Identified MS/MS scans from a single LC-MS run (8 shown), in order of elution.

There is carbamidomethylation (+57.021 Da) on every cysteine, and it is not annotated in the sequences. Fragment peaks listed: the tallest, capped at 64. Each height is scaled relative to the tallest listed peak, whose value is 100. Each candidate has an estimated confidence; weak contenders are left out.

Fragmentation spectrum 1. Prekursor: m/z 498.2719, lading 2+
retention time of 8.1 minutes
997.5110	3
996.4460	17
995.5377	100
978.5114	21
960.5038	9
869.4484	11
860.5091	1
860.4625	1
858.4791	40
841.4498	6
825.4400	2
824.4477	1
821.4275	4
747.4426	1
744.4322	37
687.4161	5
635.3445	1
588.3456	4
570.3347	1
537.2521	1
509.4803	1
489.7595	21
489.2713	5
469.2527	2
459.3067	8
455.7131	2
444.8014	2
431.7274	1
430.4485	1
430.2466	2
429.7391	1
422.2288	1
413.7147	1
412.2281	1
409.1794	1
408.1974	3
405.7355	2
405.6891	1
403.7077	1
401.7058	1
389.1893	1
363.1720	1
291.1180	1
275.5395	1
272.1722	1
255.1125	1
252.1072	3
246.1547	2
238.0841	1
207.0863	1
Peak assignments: 459.3067: y4, 588.3456: y5, 687.4161: y6, 744.4322: y7, 858.4791: y8, 429.7391: y8++, 252.1072: b2, 408.1974: b4, 537.2521: b5, 821.4275: b8, 570.3347: y5-H2O, 841.4498: y8-NH3, 291.1180: b3-H2O, 489.2713: prec-H2O++, 489.7595: prec-NH3++, 995.5377: prec
Ranking:
1. HNGVEVGKR, 99%

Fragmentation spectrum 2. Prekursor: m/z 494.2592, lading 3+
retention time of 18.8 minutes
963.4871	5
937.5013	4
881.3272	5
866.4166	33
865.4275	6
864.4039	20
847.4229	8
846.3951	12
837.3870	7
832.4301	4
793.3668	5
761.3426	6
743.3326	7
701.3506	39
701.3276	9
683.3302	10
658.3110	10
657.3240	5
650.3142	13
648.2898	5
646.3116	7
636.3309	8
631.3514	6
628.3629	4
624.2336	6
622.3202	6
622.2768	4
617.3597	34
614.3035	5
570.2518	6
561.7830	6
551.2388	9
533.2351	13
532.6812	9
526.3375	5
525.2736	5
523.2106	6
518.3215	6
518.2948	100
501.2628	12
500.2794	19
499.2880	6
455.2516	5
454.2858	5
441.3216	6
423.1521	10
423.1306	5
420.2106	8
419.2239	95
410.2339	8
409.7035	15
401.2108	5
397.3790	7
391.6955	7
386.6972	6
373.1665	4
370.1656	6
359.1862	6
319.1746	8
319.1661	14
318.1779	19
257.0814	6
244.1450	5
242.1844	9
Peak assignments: 318.1779: y3, 419.2239: y4, 518.2948: y5, 617.3597: y6, 499.2880: b5, 614.3035: b6, 701.3506: b7, 864.4039: b8, 963.4871: b9, 401.2108: y4-H2O, 500.2794: y5-H2O, 501.2628: y5-NH3, 683.3302: b7-H2O, 846.3951: b8-H2O, 242.1844: int LK, 423.1521: int GDSY
Ranking:
1. AELKGDSYVVTGNK, 99%

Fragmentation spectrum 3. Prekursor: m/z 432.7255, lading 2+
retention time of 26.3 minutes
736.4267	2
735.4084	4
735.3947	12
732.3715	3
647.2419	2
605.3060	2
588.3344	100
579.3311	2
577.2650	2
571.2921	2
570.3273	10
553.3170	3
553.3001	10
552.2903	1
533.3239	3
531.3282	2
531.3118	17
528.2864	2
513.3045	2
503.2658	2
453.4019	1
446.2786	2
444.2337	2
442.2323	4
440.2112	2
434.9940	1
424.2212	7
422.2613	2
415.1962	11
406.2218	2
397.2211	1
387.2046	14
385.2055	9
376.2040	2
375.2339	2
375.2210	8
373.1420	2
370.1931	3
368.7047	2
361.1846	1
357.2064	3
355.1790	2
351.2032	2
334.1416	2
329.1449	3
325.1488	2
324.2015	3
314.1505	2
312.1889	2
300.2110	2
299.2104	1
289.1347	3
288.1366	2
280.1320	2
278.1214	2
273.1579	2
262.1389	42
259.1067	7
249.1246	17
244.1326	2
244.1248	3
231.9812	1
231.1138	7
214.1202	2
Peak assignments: 262.1389: y2, 375.2210: y3, 531.3118: y5, 588.3344: y6, 735.4084: y7, 334.1416: b3, 244.1326: y2-H2O, 357.2064: y3-H2O, 513.3045: y5-H2O, 570.3273: y6-H2O, 259.1067: b2-H2O, 415.1962: b4-H2O, 249.1246: a2, 424.2212: prec-NH3++, 214.1202: int GVG, 361.1846: int FGVG, 385.2055: int VGID
Ranking:
1. EFGVGIDK, 99%

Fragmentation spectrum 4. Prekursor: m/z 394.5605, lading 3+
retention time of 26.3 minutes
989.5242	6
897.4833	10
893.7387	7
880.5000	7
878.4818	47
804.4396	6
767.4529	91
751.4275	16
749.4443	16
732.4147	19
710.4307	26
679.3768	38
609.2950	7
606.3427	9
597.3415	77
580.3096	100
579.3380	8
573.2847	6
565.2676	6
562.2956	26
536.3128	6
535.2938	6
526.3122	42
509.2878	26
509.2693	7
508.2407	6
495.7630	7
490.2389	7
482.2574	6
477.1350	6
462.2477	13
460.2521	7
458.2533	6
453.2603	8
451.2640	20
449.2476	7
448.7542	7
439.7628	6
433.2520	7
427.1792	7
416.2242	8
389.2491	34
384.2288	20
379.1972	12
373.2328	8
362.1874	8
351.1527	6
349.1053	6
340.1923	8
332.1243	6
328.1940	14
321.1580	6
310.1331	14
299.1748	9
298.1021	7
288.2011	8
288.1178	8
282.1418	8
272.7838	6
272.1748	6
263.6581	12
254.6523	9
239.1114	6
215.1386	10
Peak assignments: 288.2011: y2, 389.2491: y3, 526.3122: y4, 263.6581: y4++, 597.3415: y5, 299.1748: y5++, 710.4307: y6, 767.4529: y7, 384.2288: y7++, 448.7542: y8++, 509.2878: y4-NH3, 254.6523: y4-H2O++, 579.3380: y5-H2O, 580.3096: y5-NH3, 749.4443: y7-H2O, 878.4818: y8-H2O, 989.5242: b10-H2O, 215.1386: int LT, 239.1114: int HT, 288.1178: int TEG
Ranking:
1. ALTEGLAHTLR, 99%

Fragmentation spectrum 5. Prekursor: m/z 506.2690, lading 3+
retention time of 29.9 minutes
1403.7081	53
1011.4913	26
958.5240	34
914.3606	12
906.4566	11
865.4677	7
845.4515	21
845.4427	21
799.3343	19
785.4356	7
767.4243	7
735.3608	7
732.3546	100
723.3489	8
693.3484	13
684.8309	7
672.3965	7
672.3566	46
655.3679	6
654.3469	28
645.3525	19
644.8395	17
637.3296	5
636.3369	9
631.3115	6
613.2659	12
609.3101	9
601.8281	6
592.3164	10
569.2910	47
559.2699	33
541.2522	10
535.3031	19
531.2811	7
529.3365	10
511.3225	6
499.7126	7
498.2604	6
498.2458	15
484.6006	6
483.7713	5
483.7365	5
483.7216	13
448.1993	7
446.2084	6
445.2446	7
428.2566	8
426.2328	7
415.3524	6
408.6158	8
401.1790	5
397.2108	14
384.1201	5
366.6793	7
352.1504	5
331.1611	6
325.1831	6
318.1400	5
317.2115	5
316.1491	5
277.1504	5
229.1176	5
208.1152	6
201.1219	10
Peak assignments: 397.2108: y3, 498.2604: y4, 569.2910: y5, 732.3546: y6, 366.6793: y6++, 845.4427: y7, 958.5240: y8, 644.8395: y11++, 1403.7081: y12, 229.1176: b2, 316.1491: b3, 559.2699: b5, 672.3566: b6, 785.4356: b7, 535.3031: y9-NH3++, 592.3164: y10-H2O++, 636.3369: y11-NH3++, 693.3484: y12-H2O++, 541.2522: b5-H2O, 654.3469: b6-H2O, 767.4243: b7-H2O, 201.1219: a2, 331.1611: int SDK, 352.1504: int TYS
Ranking:
1. LDSDKLIYATYSK, 99%

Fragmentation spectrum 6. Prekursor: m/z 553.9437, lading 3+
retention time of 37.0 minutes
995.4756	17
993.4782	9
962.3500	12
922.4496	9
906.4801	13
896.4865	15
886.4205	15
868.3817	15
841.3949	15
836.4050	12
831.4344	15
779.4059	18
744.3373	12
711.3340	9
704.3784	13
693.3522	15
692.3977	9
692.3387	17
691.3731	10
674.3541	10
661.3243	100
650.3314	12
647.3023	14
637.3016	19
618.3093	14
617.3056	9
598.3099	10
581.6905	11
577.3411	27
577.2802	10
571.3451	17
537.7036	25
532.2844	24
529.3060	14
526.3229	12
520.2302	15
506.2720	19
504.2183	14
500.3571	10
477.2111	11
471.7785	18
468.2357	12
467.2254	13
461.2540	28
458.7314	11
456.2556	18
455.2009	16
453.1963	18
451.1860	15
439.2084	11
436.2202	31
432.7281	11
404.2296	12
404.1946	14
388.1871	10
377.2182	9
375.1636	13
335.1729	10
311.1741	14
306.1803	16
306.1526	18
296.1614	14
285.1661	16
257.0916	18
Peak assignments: 461.2540: y4, 532.2844: y5, 661.3243: y6, 831.4344: y8, 467.2254: b4, 886.4205: b9, 285.1661: y2-H2O, 617.3056: y13-NH3++, 577.2802: b6-H2O, 868.3817: b9-H2O
Ranking:
1. VYFGAGAYGIEAASQR, 90%

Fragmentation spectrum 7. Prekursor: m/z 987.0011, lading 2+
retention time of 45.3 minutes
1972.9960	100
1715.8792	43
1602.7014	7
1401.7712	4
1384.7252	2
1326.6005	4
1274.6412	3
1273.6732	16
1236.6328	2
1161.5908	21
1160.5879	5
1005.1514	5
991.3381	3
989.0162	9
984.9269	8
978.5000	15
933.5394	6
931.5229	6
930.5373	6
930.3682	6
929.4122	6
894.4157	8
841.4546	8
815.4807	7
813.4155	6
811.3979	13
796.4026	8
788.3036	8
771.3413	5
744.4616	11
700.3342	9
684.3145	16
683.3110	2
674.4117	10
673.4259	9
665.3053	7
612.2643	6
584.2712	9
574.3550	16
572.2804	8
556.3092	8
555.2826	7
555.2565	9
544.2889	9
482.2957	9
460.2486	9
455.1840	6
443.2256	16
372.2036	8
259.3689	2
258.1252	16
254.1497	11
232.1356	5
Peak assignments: 574.3550: y6, 673.4259: y7, 744.4616: y8, 930.5373: y10, 1160.5879: y12, 1273.6732: y13, 1715.8792: y17, 258.1252: b2, 572.2804: b5, 700.3342: b6, 813.4155: b7, 555.2565: b5-NH3, 683.3110: b6-NH3, 796.4026: b7-NH3, 544.2889: a5, 978.5000: prec-NH3++, 1972.9960: prec, 443.2256: int LSNQ
Ranking:
1. AWLSNQIDDDAAVTALAAK, 90%

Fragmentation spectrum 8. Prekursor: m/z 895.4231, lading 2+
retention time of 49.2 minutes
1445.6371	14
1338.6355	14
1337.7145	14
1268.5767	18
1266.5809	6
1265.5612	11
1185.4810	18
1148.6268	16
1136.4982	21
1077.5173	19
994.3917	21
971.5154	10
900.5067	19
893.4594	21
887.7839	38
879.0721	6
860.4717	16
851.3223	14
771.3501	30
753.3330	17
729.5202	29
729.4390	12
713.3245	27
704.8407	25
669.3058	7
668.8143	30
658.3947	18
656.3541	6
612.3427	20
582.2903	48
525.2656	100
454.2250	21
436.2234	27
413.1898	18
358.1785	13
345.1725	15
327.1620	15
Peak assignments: 658.3947: y6, 729.4390: y7, 860.4717: y8, 1077.5173: y10, 1265.5612: y12, 668.8143: y13++, 454.2250: b5, 525.2656: b6, 582.2903: b7, 713.3245: b8, 1445.6371: b15, 436.2234: b5-H2O, 753.3330: b9-NH3, 1185.4810: b13-H2O
Ranking:
1. [Gln->pyro-Glu]-QAVTAAGMGCMAALEAVR, 90%

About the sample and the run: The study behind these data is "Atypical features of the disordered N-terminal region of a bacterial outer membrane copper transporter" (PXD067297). Sampled organism(s): Caulobacter vibrioides NA1000. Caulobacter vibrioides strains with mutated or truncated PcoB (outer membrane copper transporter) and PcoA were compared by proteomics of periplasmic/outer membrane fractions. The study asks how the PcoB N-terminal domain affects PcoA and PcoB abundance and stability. Conditions of this sample: strain: NA1000; medium: PYE. Digestion enzyme: trypsin. What were the spectra measured on? timsTOF Pro.